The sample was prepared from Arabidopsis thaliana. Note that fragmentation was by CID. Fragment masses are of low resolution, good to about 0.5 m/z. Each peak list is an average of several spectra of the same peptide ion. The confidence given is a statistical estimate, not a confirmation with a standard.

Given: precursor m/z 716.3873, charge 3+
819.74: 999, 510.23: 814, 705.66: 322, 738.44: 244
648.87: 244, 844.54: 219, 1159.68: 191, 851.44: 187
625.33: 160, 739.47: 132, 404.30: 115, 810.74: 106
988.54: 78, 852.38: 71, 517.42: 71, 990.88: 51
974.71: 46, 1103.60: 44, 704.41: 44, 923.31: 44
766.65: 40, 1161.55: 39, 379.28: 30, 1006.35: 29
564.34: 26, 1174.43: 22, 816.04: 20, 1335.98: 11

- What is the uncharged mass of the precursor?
  A neutral mass of 2146.140 Da follows from (m/z − 1.00728) × 3.

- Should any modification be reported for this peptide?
  Yes. To report: an iTRAQ 8-plex tag on the N-terminus.

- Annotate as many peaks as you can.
  379.28: y3, 510.23: y4, 625.33: y5, 738.44: y6, 851.44: y7, 988.54: y8, 1103.60: y9, 766.65: y13^2, 816.04: y14^2, 404.30: b1, 517.42: b2, 844.54: b5, 1159.68: b8, 648.87: b9^2, 705.66: b10^2, 819.74: b12^2, 810.74: b12-H2O^2, 739.47: y6 13C, 852.38: y7 13C

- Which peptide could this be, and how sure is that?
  {"(+304.21)-VLVLDEADHLLDMGFR": "99%"}

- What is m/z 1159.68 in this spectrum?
  That peak, m/z 1159.68, is b8: the first 8 residues (VLVLDEAD), charge 1+.

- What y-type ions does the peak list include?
  y3, y4, y5, y6, y7, y8, y9, y13 and y14.

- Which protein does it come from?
  DEAD-box ATP-dependent RNA helicase 25 (RH25, Q94C75), residues 238 to 253 (shared; other genes: 2).

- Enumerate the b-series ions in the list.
  b1, b2, b5, b8, b9, b10 and b12.